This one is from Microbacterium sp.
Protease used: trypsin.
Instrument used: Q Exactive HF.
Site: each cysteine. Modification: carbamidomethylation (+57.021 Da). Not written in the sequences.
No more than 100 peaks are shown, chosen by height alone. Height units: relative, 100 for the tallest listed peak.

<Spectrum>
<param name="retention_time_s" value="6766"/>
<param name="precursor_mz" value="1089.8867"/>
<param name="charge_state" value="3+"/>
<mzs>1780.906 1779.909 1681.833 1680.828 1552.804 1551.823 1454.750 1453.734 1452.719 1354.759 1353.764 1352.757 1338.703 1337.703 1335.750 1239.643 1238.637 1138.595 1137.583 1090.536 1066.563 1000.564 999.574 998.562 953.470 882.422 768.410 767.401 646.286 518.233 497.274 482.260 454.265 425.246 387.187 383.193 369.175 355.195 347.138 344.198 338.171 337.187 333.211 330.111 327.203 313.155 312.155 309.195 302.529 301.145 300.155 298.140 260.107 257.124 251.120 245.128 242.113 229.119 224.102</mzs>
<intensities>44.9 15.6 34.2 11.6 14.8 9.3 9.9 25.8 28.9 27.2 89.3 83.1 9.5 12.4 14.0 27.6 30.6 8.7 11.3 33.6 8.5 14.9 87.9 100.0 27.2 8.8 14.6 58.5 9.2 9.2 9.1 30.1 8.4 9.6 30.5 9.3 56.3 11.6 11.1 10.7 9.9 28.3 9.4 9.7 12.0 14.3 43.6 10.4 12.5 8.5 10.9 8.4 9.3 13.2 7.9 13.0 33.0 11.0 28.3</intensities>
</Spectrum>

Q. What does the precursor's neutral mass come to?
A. Multiplying (m/z − 1.00728) by 3 gives a neutral mass of 3266.638 Da.

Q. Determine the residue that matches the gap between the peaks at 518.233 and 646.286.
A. Observed difference: 128.053. Matching residue: glutamine (Q). Residue mass: 128.059.

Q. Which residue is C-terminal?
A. K, lysine.

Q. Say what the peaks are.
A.
mz,ion
333.211,y3 +SVK
767.401,y6 +YRD
882.422,y7 +D
953.470,y8 +A
1066.563,y9 +L
1137.583,y10 +A
1238.637,y11 +T
1337.703,y12 +V
1452.719,y13 +D
1551.823,y14 +V
1680.828,y15 +E
1779.909,y16 +V
300.155,b3 +AVE
387.187,b4 +S
518.233,b5 +M
646.286,b6 +Q
369.175,b4-H2O
347.138,internal SMQ
768.410,y6+i
1138.595,y10+i
1239.643,y11+i
1338.703,y12+i
1453.734,y13+i
1454.750,y13+2i

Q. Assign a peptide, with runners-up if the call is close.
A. AVESMQQTAQLTTVVEVDVTALADYRDSVK, almost certain

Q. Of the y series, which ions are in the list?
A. y3, y6, y7, y8, y9, y10, y11, y12, y13, y14, y15 and y16.